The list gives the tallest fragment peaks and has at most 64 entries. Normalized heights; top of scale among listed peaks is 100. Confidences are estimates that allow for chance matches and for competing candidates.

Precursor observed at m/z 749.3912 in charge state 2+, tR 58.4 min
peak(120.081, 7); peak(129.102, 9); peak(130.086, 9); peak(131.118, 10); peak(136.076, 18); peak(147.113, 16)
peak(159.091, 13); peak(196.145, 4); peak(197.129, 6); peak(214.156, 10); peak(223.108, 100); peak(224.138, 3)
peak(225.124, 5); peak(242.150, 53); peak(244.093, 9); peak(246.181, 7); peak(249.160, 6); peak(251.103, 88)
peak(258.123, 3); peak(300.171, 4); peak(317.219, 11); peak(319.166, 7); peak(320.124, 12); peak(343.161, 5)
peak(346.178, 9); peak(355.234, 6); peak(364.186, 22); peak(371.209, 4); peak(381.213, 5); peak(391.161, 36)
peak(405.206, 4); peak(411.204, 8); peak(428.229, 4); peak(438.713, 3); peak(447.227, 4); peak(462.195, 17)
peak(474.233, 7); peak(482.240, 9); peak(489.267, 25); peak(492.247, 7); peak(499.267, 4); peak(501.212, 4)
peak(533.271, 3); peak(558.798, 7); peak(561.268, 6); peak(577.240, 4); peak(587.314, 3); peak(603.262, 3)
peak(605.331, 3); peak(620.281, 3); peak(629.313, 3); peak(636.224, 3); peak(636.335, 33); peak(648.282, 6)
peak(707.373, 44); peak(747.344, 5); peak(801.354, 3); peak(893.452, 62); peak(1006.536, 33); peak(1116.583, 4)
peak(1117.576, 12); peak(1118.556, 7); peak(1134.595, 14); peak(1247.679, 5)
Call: SYIQLWAFD[Carbamidomethyl]AVK
How sure: 90%
Not ruled out: none
Modified residues: carbamidomethylation on D9 | Calculated mass: 1496.7664 Da | Mass error: +1.0 ppm | Intensity explained: 87% | Bonds covered: 10 of 11 | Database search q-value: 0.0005 | Order taken from the database: S1-Y2
What each peak is:
peak(120.081, 7) [F immonium]; peak(129.102, 9) [y1-H2O]; peak(130.086, 9) [y1-NH3]; peak(131.118, 10) [n/a]; peak(136.076, 18) [Y immonium]; peak(147.113, 16) [y1]
peak(159.091, 13) [W immonium]; peak(196.145, 4) [n/a]; peak(197.129, 6) [n/a]; peak(214.156, 10) [IQ-CO internal]; peak(223.108, 100) [a2]; peak(224.138, 3) [n/a]
peak(225.124, 5) [n/a]; peak(242.150, 53) [IQ internal]; peak(244.093, 9) [D[Carbamidomethyl]A internal]; peak(246.181, 7) [y2]; peak(249.160, 6) [n/a]; peak(251.103, 88) [b2]
peak(258.123, 3) [WA internal]; peak(300.171, 4) [LW internal]; peak(317.219, 11) [y3]; peak(319.166, 7) [n/a]; peak(320.124, 12) [FD[Carbamidomethyl] internal]; peak(343.161, 5) [D[Carbamidomethyl]AV internal]
peak(346.178, 9) [b3-H2O]; peak(355.234, 6) [IQL internal]; peak(364.186, 22) [b3]; peak(371.209, 4) [LWA internal]; peak(381.213, 5) [n/a]; peak(391.161, 36) [AFD[Carbamidomethyl] internal]
peak(405.206, 4) [n/a]; peak(411.204, 8) [n/a]; peak(428.229, 4) [QLW internal]; peak(438.713, 3) [y7-NH3²⁺]; peak(447.227, 4) [y7²⁺]; peak(462.195, 17) [AFD[Carbamidomethyl]A internal]
peak(474.233, 7) [b4-H2O]; peak(482.240, 9) [n/a]; peak(489.267, 25) [y4]; peak(492.247, 7) [b4]; peak(499.267, 4) [QLWA internal]; peak(501.212, 4) [n/a]
peak(533.271, 3) [n/a]; peak(558.798, 7) [y9-H2O²⁺]; peak(561.268, 6) [n/a]; peak(577.240, 4) [WAFD[Carbamidomethyl] internal]; peak(587.314, 3) [b5-H2O]; peak(603.262, 3) [n/a]
peak(605.331, 3) [b5]; peak(620.281, 3) [n/a]; peak(629.313, 3) [n/a]; peak(636.224, 3) [n/a]; peak(636.335, 33) [y5]; peak(648.282, 6) [n/a]
peak(707.373, 44) [y6]; peak(747.344, 5) [n/a]; peak(801.354, 3) [n/a]; peak(893.452, 62) [y7]; peak(1006.536, 33) [y8]; peak(1116.583, 4) [y9-H2O]
peak(1117.576, 12) [y9-NH3]; peak(1118.556, 7) [n/a]; peak(1134.595, 14) [y9]; peak(1247.679, 5) [y10]

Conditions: Cleavage enzyme: trypsin. Acquired on Q Exactive HF with HCD.